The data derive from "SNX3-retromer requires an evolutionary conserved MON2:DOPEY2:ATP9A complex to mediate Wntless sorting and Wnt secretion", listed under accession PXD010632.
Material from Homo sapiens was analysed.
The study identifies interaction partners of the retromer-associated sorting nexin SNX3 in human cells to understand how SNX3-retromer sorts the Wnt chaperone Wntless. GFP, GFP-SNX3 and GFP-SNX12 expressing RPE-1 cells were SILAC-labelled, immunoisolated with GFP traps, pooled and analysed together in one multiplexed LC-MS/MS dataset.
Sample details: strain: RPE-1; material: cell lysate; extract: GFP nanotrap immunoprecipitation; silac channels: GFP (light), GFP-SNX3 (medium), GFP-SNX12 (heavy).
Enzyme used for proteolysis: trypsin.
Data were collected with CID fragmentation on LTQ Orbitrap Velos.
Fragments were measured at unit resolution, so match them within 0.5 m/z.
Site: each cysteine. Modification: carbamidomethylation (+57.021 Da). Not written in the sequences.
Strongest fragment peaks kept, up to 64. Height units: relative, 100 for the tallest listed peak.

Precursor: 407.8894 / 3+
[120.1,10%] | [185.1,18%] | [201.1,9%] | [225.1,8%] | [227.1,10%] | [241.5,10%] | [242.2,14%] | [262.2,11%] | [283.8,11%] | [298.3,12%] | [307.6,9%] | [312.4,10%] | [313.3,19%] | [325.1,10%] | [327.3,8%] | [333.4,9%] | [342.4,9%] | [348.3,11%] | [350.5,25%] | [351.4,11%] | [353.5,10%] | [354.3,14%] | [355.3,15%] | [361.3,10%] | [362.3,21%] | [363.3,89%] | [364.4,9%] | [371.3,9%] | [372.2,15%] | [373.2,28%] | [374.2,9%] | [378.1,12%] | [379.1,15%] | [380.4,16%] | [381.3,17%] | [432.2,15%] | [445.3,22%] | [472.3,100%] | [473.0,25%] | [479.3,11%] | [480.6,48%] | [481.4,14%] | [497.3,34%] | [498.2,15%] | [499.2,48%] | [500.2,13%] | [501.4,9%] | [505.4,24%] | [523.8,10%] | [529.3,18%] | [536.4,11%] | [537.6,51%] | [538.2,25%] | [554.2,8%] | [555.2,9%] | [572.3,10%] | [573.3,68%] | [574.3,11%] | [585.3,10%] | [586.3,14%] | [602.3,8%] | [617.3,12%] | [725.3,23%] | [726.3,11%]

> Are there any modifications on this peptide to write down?
Yes, this peptide carries a heavy SILAC label on K3 and a heavy SILAC label on R9.

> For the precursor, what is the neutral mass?
Evaluating 3 × (m/z − 1.00728) gives 1220.646 Da.

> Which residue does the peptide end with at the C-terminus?
R, arginine.

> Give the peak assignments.
- 185.1: y1
- 313.3: y2
- 362.3: b6 2+
- 363.3: y5 2+
- 480.6: y7 2+
- 497.3: b4
- 498.2: b4 iso1
- 499.2: y3
- 500.2: y3 iso1
- 537.6: y8 2+
- 725.3: y5
- 726.3: y5 iso1

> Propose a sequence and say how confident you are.
FNK(+8)VPEWQR(+10) [99%]

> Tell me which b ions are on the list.
b4 and b6.